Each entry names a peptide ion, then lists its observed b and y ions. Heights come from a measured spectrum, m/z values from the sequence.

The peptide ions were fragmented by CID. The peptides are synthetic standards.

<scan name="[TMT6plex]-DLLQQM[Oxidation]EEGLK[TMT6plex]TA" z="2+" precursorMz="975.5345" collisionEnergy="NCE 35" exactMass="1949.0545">
<mz_array>345.197 458.281 548.361 571.365 661.445 690.356 699.424 718.466 803.440 827.482 847.509 880.487 931.011 976.551 1103.560 1123.587 1232.603 1251.645 1289.625 1379.704 1402.708 1492.788 1605.872</mz_array>
<intensity_array>0.37 0.36 0.23 0.49 0.07 0.01 0.47 0.60 0.04 0.51 0.33 1.00 0.59 0.02 0.15 0.14 0.26 0.16 0.04 0.17 0.10 0.14 0.14</intensity_array>
<ann>"b1" "b2" "y3" "b3" "y4" "y10++" "b4" "y5" "y12++" "b5" "y6" "b11++" "b12++" "y7" "b7" "y8" "b8" "y9" "b9" "y10" "b10" "y11" "y12"</ann>
</scan>

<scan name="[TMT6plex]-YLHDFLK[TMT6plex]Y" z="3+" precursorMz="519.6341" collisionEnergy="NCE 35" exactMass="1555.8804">
<mz_array>322.192 379.705 393.234 453.240 506.318 509.782 539.339 643.377 652.423 758.403 799.492 914.518</mz_array>
<intensity_array>0.17 1.00 0.02 0.75 0.16 0.12 0.41 0.08 0.28 0.03 0.12 0.06</intensity_array>
<ann>"b3++" "b4++" "b1" "b5++" "b2" "b6++" "y2" "b3" "y3" "b4" "y4" "y5"</ann>
</scan>

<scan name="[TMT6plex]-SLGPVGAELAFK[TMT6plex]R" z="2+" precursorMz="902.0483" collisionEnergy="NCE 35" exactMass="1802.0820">
<mz_array>317.202 430.286 487.308 496.808 532.377 560.837 584.361 658.898 679.445 683.429 687.409 740.450 743.951 750.482 811.488 814.992 863.566 940.530 992.609 1053.614 1063.646 1120.668 1124.651 1219.736 1271.720 1316.789 1373.810 1486.894 1628.978</mz_array>
<intensity_array>0.37 0.58 0.72 0.01 0.14 0.29 0.13 0.24 0.26 0.63 0.28 0.29 0.33 0.21 0.73 0.58 0.85 0.54 0.19 0.21 0.22 0.73 0.19 0.04 0.14 0.92 1.00 0.40 0.46</intensity_array>
<ann>"b1" "b2" "b3" "y6++" "y2" "y8++" "b4" "y10++" "y3" "b5" "y11++" "b6" "y12++" "y4" "b7" "b12++" "y5" "b8" "y6" "b9" "y7" "y8" "b10" "y9" "b11" "y10" "y11" "y12" "b12"</ann>
</scan>